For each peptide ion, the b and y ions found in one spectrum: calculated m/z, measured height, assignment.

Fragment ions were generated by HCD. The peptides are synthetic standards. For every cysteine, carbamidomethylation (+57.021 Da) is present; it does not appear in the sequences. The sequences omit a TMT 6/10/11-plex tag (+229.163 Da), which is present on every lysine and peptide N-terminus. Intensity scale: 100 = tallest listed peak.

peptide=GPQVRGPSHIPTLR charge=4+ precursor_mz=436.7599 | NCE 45
175.119 : 80 [y1]
243.655 : 10 [y4++]
287.192 : 25 [b1]
288.203 : 16 [y2]
384.244 : 31 [b2]
389.251 : 31 [y3]
412.751 : 18 [b6++]
461.277 : 10 [b7++]
486.303 : 100 [y4]
504.793 : 35 [b8++]
512.303 : 33 [b3]
567.331 : 2 [y10++]
573.323 : 4 [b9++]
599.388 : 4 [y5]
611.371 : 18 [b4]
767.473 : 2 [b5]
823.478 : 12 [y7]
1008.579 : 8 [b8]

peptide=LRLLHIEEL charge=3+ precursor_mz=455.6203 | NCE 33
132.102 : 14 [y1]
250.181 : 1 [b2++]
261.145 : 1 [y2]
343.254 : 4 [b1]
363.265 : 3 [b4++]
431.795 : 100 [b5++]
488.337 : 23 [b6++]
499.355 : 1 [b2]
552.858 : 49 [b7++]
617.379 : 22 [b8++]
725.523 : 2 [b4]
862.582 : 4 [b5]

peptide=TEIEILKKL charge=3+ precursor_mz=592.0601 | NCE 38
331.218 : 58 [b1]
423.812 : 30 [y3++]
460.260 : 100 [b2]
480.355 : 48 [y4++]
489.360 : 62 [y2]
536.897 : 95 [y5++]
573.345 : 48 [b3]
601.418 : 65 [y6++]
643.410 : 45 [b7++]
657.960 : 90 [y7++]
702.387 : 88 [b4]
722.481 : 65 [y8++]
815.471 : 32 [b5]
846.618 : 22 [y3]
928.555 : 22 [b6]
959.702 : 18 [y4]
1072.786 : 8 [y5]
1201.828 : 8 [y6]

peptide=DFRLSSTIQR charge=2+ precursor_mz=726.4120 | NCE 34
175.119 : 73 [y1]
303.178 : 7 [y2]
345.197 : 32 [b1]
416.262 : 3 [y3]
480.783 : 3 [y8++]
492.266 : 7 [b2]
517.309 : 3 [y4]
518.785 : 9 [b7++]
554.317 : 100 [y9++]
575.327 : 5 [b8++]
604.341 : 8 [y5]
639.356 : 4 [b9++]
648.367 : 23 [b3]
691.373 : 14 [y6]
761.451 : 3 [b4]
804.457 : 29 [y7]
1149.646 : 3 [b8]

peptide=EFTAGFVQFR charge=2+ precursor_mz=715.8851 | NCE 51
175.119 : 81 [y1]
322.187 : 19 [y2]
359.213 : 100 [b1]
450.246 : 4 [y3]
506.281 : 56 [b2]
549.314 : 5 [y4]
607.329 : 65 [b3]
678.366 : 56 [b4]
735.387 : 90 [b5]
824.441 : 4 [y7]
882.456 : 8 [b6]

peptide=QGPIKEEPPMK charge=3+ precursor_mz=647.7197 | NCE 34
302.688 : 5 [y3++]
351.215 : 19 [y4++]
358.229 : 24 [b1]
376.276 : 13 [y1]
415.250 : 10 [b2]
491.826 : 13 [b5++]
507.316 : 4 [y2]
556.347 : 28 [b6++]
604.369 : 24 [y3]
620.869 : 100 [b7++]
625.387 : 5 [b4]
658.886 : 7 [y7++]
669.395 : 16 [b8++]
701.422 : 78 [y4]
715.428 : 2 [y8++]
717.922 : 1 [b9++]
763.954 : 8 [y9++]
783.442 : 4 [b10++]
792.465 : 25 [y10++]
830.464 : 6 [y5]
959.507 : 4 [y6]
1111.688 : 2 [b6]
1240.730 : 7 [b7]

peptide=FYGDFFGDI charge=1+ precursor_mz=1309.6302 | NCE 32
247.129 : 1 [y2]
377.239 : 41 [b1]
451.219 : 1 [y4]
540.302 : 24 [b2]
597.323 : 10 [b3]
712.350 : 100 [b4]
859.419 : 29 [b5]
933.399 : 1 [y8]
1006.487 : 16 [b6]
1063.509 : 7 [b7]
1178.536 : 30 [b8]